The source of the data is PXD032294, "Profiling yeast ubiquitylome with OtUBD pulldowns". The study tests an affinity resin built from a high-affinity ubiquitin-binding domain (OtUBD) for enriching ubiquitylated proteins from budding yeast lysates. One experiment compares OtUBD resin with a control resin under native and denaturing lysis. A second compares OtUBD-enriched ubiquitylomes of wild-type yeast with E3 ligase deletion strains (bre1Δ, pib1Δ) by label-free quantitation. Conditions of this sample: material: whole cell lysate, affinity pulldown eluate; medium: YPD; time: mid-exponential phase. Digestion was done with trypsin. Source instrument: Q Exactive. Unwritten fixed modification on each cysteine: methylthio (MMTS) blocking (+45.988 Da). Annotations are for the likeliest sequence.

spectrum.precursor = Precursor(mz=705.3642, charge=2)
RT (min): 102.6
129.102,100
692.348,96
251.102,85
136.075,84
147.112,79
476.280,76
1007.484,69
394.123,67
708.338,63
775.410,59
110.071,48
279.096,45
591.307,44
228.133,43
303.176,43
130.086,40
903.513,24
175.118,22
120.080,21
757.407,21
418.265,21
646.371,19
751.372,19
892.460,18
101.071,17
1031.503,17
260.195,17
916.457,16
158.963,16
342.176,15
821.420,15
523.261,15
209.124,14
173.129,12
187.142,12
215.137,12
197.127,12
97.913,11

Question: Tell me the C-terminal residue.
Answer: Lysine (K).

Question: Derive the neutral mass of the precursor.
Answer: Subtract 1.00728 from the m/z and multiply the result by 2: 1408.714 Da.

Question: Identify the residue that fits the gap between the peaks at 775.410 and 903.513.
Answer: The residue mass of lysine (K) is 128.095, which matches the gap of 128.103.

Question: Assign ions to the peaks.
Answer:
147.112 → y1
260.195 → y2
418.265 → y4
646.371 → y6
775.410 → y7
903.513 → y8
279.096 → b2
394.123 → b3
129.102 → y1-H2O
130.086 → y1-NH3
757.407 → y7-H2O
251.102 → a2
136.075 → immonium Y

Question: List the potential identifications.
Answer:
- DYDLKEIDSAIK [99%]